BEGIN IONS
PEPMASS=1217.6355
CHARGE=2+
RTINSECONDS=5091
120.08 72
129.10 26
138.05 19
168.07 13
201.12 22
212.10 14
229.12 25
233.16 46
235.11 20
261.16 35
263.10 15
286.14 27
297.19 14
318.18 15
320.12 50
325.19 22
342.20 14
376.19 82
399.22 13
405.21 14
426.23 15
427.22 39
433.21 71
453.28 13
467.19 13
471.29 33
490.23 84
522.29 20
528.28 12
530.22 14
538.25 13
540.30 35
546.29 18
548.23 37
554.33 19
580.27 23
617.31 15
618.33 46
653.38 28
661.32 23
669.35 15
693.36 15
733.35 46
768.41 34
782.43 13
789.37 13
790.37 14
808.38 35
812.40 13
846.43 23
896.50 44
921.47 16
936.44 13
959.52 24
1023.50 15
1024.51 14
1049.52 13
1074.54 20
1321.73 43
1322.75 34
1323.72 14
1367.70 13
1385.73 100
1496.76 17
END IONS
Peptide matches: {"FIDFGLDLQPTIDLIDKP(ox)GGIM": "fairly high"}
Modifications: oxidation on P18; Chemical formula: C112H176N24O34S; Calculated monoisotopic mass: 2433.2502 Da; Precursor neutral mass: 2433.256 Da; Specificity: one end was not made by the enzyme; Residues the ladder does not order: F1-I2, F4-G5, P10-I12, P18-M22
Peak identities: 490.23 is y(5), 618.33 is y(6), 733.35 is y(7), 846.43 is y(8), 959.52 is y(9), 1074.54 is y(10), 1385.73 is y(13), 261.16 is b(2), 376.19 is b(3), 580.27 is b(5), 693.36 is b(6), 808.38 is b(7), 921.47 is b(8), 1049.52 is b(9), 1367.70 is y(13)-18, 1496.76 is y(14)-17, 790.37 is b(7)-18, 233.16 is a(2), 201.12 is int ID-28, 229.12 is int ID, 235.11 is int DF-28, 263.10 is int DF, 286.14 is int GLD, 318.18 is int FGL, 320.12 is int DFG, 342.20 is int LDL, 399.22 is int GLDL, 427.22 is int PTID, 433.21 is int IDFG, 540.30 is int PTIDL, 653.38 is int PTIDLI, 120.08 is immonium F

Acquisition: Sampled organism(s): Drosophila melanogaster. The sample: strain: w1118; material: ovary; genotype: wild type (control); time: 3-5 days old; treatment: Nxf3 immunoprecipitation; extract: anti-Nxf3 immunoprecipitate, on-bead trypsin digest. Proteins were cut into peptides with trypsin. Recorded with HCD fragmentation (instrument: Q Exactive HF).